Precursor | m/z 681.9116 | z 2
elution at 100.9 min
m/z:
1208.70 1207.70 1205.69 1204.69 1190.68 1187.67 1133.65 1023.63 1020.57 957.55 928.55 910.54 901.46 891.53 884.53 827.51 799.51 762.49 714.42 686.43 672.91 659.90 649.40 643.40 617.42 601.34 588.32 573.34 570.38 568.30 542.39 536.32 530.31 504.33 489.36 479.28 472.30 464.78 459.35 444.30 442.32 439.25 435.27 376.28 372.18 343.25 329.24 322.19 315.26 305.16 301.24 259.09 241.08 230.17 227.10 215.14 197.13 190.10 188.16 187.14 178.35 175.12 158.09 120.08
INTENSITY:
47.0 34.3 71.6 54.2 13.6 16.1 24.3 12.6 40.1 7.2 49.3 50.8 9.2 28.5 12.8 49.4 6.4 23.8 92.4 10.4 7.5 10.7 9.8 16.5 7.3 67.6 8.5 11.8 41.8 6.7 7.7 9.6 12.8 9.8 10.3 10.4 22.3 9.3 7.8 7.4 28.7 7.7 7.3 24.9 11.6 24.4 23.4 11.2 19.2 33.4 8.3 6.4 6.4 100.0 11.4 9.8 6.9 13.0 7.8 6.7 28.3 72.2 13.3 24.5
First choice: (tmt)-LEELITIFR (prob. 99%)
PTMs: a TMT 6/10/11-plex tag on the N-terminus
Chemical formula: C61[13C]4H108N13[15N]O17
Monoisotopic mass: 1361.8121 Da
Mass error: -2.6 ppm
Intensity explained: 59%
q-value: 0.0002
Taxon: Homo sapiens
Measured neutral mass: 1361.809 Da
Fragment ions:
230.17,whole tag
714.42,b4
175.12,y1
601.34,b3
910.54,b6-H2O
827.51,b5
928.55,b6
1020.57,y8
305.16,y2-NH3
891.53,y7
120.08,Imm-F
343.25,b1
762.49,y6
472.30,b2
315.26,a1
158.09,y1-NH3
1023.63,b7-H2O
573.34,a3
372.18,int. EEL
322.19,y2
686.43,a4
215.14,int. IT
649.40,y5
536.32,y4
672.91,precursor-H2O^2+
444.30,a2
435.27,y3
197.13,int. IT-H2O
187.14,int. IT-CO
241.08,int. EE-H2O
799.51,a5
259.09,int. EE

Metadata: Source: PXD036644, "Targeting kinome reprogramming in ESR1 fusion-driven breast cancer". Species in the dataset: Homo sapiens and Mus musculus. Sample details: material: patient-derived xenograft tumor; clinical group: ER-positive breast cancer; fraction: 04. Cleavage enzyme: trypsin. Instrument: LTQ Orbitrap; fragmentation: HCD.